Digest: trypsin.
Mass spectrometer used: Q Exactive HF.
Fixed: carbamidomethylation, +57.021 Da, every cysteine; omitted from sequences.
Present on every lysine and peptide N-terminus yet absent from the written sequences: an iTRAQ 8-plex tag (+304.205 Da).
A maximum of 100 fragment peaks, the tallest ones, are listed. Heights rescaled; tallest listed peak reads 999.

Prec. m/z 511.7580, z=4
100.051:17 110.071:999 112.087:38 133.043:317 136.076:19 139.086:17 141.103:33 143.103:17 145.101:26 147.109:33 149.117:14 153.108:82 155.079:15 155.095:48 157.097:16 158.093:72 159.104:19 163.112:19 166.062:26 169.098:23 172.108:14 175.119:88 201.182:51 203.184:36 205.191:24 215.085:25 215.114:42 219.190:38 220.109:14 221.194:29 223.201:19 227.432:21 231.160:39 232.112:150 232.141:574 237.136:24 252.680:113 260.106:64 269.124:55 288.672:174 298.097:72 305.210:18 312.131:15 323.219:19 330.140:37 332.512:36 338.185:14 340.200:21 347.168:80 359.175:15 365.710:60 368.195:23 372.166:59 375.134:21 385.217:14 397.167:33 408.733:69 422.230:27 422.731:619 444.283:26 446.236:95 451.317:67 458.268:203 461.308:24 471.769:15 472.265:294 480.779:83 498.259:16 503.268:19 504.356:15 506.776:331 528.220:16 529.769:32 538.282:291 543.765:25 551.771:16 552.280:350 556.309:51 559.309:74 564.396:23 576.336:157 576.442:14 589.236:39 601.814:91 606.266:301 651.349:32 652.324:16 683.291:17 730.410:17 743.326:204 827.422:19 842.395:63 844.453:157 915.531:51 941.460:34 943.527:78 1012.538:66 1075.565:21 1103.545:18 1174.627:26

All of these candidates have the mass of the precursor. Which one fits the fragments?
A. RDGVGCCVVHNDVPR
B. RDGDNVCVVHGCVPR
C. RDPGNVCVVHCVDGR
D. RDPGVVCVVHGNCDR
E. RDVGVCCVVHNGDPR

C: RDPGNVCVVHCVDGR. Compare the matched b and y ions: 5 for A, 5 for B, 23 for C, 7 for D and 5 for E.

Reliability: high
Peak assignments: 110.071 immonium H | 112.087 immonium R-NH3 | 133.043 immonium C(cam) | 155.079 internal PG | 158.093 y1-NH3 | 175.119 y1 | 215.114 y2-NH3 | 231.160 b1 2+ | 232.112 internal VC-CO | 232.141 y2 | 237.136 internal VH | 260.106 internal VC | 269.124 internal PGN | 288.672 b2 2+ | 298.097 internal HC | 305.210 cleaved tag | 330.140 y3-NH3 | 347.168 y3 | 359.175 internal VCV | 365.710 b4 2+ | 368.195 internal PGNV | 372.166 y6 2+ | 375.134 internal CVD | 397.167 internal VHC | 422.731 b5 2+ | 446.236 y4 | 461.308 b1 | 472.265 b6 2+ | 528.220 internal PGNVC | 543.765 b7-NH3 2+ | 552.280 b7 2+ | 559.309 b2-NH3 | 576.336 b2 | 589.236 y5-NH3 | 601.814 b8 2+ | 606.266 y5 | 651.349 b9 2+ | 730.410 b4 | 743.326 y6 | 827.422 b5-NH3 | 842.395 y7 | 844.453 b5 | 915.531 a6 | 941.460 y8 | 943.527 b6 | 1075.565 a7 | 1103.545 b7